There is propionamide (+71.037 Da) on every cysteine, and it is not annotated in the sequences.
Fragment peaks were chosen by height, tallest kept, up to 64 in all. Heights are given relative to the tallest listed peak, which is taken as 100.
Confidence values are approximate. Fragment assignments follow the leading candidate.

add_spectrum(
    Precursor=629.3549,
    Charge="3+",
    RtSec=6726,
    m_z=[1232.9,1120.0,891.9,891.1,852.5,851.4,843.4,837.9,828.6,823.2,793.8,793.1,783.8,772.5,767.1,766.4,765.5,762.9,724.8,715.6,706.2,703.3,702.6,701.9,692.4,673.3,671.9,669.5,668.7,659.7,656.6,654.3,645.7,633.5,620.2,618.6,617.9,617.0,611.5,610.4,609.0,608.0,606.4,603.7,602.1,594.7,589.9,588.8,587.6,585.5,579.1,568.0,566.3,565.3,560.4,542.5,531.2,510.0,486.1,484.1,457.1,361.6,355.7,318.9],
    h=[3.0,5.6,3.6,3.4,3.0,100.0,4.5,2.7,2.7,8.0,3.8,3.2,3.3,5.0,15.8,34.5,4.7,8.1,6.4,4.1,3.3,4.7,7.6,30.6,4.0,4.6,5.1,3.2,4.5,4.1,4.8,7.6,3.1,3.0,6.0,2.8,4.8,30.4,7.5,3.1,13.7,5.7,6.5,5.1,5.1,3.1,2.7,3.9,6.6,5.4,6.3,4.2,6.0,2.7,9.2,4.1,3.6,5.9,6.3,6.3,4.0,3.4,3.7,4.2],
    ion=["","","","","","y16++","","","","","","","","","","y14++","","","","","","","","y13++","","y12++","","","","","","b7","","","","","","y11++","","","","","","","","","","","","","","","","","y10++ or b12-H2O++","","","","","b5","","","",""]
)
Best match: ALGLEGLLNAQGITTMKR
Certainty: 90%
Alternative assignments: nothing close
Elemental formula: C81H144N24O25S
Theoretical neutral mass: 1885.0455 Da
Precursor error: -1.4 ppm
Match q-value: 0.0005
Source protein: Type 1 encapsulin shell protein (CPZ25_005460, A0A4P9C5Y2)
Order taken from the database: A1-L2, G3-L4, L8-R18

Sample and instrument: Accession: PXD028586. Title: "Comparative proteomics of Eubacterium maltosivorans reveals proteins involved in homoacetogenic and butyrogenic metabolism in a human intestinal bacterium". The sample under study is from Eubacterium maltosivorans. Cells harvested at late exponential phase; in-stage-tip preparation with DTT reduction, acrylamide alkylation, on-tip trypsin digestion on C18 membranes; nanoLC-MS/MS on an LTQ-Orbitrap XL. Recorded for this sample: material: cells; time: late exponential phase. The protease here was trypsin. Fragmentation by CID. Fragment m/z values are accurate only to about 0.5.